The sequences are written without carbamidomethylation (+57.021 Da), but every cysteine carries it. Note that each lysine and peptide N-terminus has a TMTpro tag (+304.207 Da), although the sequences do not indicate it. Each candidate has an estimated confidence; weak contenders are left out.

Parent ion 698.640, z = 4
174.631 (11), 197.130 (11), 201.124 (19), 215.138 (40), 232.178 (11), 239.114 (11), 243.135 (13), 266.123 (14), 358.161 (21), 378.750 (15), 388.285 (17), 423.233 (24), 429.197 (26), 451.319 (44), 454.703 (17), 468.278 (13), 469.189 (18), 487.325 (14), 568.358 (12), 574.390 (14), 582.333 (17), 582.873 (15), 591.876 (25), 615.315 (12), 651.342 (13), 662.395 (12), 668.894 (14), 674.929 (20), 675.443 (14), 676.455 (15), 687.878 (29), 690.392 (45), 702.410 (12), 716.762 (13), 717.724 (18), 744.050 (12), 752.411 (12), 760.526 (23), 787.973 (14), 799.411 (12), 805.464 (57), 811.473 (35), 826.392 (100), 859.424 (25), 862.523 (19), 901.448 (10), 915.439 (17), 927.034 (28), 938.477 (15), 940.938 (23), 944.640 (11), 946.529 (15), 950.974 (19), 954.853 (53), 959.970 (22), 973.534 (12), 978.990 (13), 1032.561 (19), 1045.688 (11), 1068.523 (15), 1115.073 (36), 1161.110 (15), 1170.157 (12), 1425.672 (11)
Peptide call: YNEDLELEDAIHTAILT[-18.0106]LK
Estimated confidence: 0.85
Elemental formula: C114[13C]14H205N25[15N]4O39
Bonds covered: 11 of 18
Source protein: Proteasome subunit alpha type-2 (PSMA2, P25787)
Position in protein: 178-196
Organism: Homo sapiens
Neutral mass: 2790.531 Da
Stretches of unproven order: N2-D4, L7-D9, A10-I11, L16-L18
Marked peaks: 826.39 [b4+]; 451.32 [y1+]; 927.03 [y14++]; 429.20 [internal LEDA]; 591.88 [y8++]; 423.23 [internal AIHT]; 760.53 [y4+]; 959.97 [b14++]; 358.16 [internal EDL]; 674.93 [y10-H2O++]; 1032.56 [y16-NH3++]; 950.97 [b14-H2O++]; 862.52 [y13++]; 915.44 [b13-H2O++]; 1068.52 [b6+]; 582.87 [y8-H2O++]; 468.28 [b1+]; 1045.69 [y7+]; 1425.67 [b9+]; 944.64 [y6+]

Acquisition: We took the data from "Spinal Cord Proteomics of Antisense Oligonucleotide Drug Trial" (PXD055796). The analysed material came from Homo sapiens. The sample: run type: fraction series; material: spinal cord tissue; extract: high-pH reversed-phase peptide fraction; fraction: 86. Proteins were digested with trypsin. Note that the data were acquired on Orbitrap Astral with HCD fragmentation.